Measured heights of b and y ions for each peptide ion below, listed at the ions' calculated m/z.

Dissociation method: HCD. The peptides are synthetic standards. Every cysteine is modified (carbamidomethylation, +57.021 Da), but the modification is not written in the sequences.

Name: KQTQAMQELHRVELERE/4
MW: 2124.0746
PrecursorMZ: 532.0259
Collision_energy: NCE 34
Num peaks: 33
148.0604 16 y1
243.6372 6 b4^2
257.1608 7 b2
279.1557 5 b5^2
304.1616 10 y2
344.6760 1 b6^2
356.5246 8 y8^3
358.2085 6 b3
394.2193 5 y9^3
408.7053 1 b7^2
433.2041 3 y3
437.2335 2 y10^3
451.2348 4 b11^3
465.7538 10 y7^2
479.9197 3 y11^3
486.2671 20 b4
523.5999 3 y12^3
534.2833 58 y8^2
546.2882 10 y4
557.3042 51 b5
590.8253 66 y9^2
598.2980 7 b10^2
655.3466 100 y10^2
675.3308 5 y5
676.3486 2 b11^2
688.3447 16 b6
719.3759 99 y11^2
774.3992 5 y6
784.8961 25 y12^2
816.4033 4 b7
820.4147 21 y13^2
884.4440 4 y14^2
945.4459 3 b8

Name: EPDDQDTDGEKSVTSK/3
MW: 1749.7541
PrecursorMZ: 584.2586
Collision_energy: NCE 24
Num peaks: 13
147.1128 1 y1
234.1448 1 y2
325.1976 1 y6^2
335.1925 2 y3
418.2296 4 y8^2
475.7431 3 y9^2
521.2930 2 y5
526.2669 9 y10^2
583.7804 100 y11^2
647.8097 13 y12^2
705.3232 12 y13^2
762.8366 19 y14^2
811.3630 1 y15^2

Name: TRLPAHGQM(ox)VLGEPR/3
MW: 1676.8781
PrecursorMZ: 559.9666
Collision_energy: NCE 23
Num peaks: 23
272.1717 76 y2
338.6981 9 b6^2
367.2088 4 b7^2
371.2401 1 b3
409.2155 4 y7^2
431.2381 14 b8^2
458.2358 13 y4
501.7555 6 y9^2
504.7558 16 b9^2
554.2900 54 b10^2
570.2849 4 y10^2
571.3198 13 y5
605.8035 1 y11^2
610.8320 13 b11^2
639.3428 7 b12^2
654.3299 4 y12^2
670.3882 8 y6
676.3889 15 b6
703.8641 100 b13^2
710.8719 1 y13^2
817.4236 8 y7
861.4689 2 b8
1002.5037 7 y9

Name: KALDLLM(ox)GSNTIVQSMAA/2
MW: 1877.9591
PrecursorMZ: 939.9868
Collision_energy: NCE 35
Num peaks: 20
161.0921 25 y2
200.1394 6 b2
292.1326 8 y3
313.2234 11 b3
379.1646 3 y4
428.2504 24 b4
507.2231 3 y5
530.2788 4 b10^2
541.3344 23 b5
580.8026 100 b11^2
637.3447 9 b12^2
654.4185 29 b6
686.8788 3 b13^2
801.4539 21 b7
858.4753 6 b8
945.5074 13 b9
1059.5503 12 b10
1160.5980 37 b11
1273.6820 27 b12
1372.7505 11 b13

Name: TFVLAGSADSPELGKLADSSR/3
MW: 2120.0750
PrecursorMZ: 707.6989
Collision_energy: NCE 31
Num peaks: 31
175.1190 3 y1
249.1234 100 b2
262.1510 2 y2
348.1918 56 b3
349.1830 29 y3
417.2274 1 y8^2
461.2758 8 b4
464.2100 6 y4
473.7694 2 y9^2
532.3130 4 b5
535.2471 13 y5
538.2908 1 y10^2
586.8171 29 y11^2
630.3331 35 y12^2
648.3311 16 y6
687.8466 14 y13^2
723.3652 17 y14^2
766.8812 19 y15^2
776.4261 6 y7
795.3919 83 y16^2
830.9105 83 y17^2
833.4476 26 y8
887.4525 49 y18^2
936.9867 18 y19^2
946.5316 11 y9
1075.5742 4 y10
1172.6270 32 y11
1259.6591 11 y12
1374.6859 5 y13
1445.7230 1 y14
1660.8137 1 y17

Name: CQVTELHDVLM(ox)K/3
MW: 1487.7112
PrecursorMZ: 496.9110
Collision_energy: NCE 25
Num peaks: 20
147.1128 9 y1
289.0965 27 b2
294.1482 4 y2
379.6969 12 y6^2
388.1649 8 b3
407.2323 2 y3
434.7027 6 b7^2
436.2390 25 y7^2
492.2162 6 b8^2
500.7602 11 y8^2
506.3007 4 y4
541.7504 4 b9^2
551.2841 54 y9^2
598.2924 5 b10^2
600.8183 100 y10^2
618.2552 5 b5
621.3276 15 y5
664.8476 8 y11^2
671.8101 2 b11^2
758.3865 9 y6

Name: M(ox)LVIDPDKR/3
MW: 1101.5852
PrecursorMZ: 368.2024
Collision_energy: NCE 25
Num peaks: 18
152.1106 1 y2^2
175.1190 4 y1
209.6241 1 y3^2
258.1505 100 y4^2
261.1267 6 b2
303.2139 16 y2
315.6639 7 y5^2
360.1952 7 b3
372.2060 12 y6^2
418.2408 11 y3
421.7402 14 y7^2
473.2792 1 b4
478.2822 3 y8^2
515.2936 16 y4
588.3062 1 b5
630.3206 10 y5
743.4046 4 y6
842.4730 1 y7